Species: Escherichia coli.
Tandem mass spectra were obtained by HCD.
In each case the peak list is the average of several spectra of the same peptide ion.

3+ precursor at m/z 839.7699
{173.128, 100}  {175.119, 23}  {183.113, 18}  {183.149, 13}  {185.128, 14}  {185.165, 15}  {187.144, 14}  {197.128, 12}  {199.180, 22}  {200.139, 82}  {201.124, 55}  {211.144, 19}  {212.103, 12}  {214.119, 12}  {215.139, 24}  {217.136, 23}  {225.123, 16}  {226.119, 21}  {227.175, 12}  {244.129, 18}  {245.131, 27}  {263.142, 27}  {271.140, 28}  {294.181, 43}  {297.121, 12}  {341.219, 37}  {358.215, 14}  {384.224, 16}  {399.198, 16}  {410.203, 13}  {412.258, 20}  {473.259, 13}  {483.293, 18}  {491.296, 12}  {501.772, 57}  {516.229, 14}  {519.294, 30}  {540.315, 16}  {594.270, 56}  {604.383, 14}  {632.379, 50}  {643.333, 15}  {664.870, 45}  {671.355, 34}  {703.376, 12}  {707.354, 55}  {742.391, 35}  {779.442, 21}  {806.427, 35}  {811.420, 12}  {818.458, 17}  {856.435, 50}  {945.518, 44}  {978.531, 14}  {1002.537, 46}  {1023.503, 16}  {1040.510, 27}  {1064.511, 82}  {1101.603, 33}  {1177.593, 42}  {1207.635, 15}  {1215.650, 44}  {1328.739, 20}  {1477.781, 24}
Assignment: LQVAAGMANPSPPVGPALGQQGVNIM
Confidence: 90%
Mods: none
Chemical formula: C109H181N31O33S2
Monoisotopic mass: 2516.2879 Da
Intensity explained: 18%
Backbone bonds with an ion: 9 of 25
Protein: Large ribosomal subunit protein uL11 (rplK, P0A7J7)
Protein positions: 11-36
Organism: Escherichia coli
Assignments: b2-NH3 225.123 | y2-H2O 245.131 | y2 263.142 | b3 341.219 | b4 412.258 | b5 483.293 | b6 540.315 | b7 671.355 | b8 742.391 | b9 856.435 | b11-NH3 1023.503 | y15 1477.781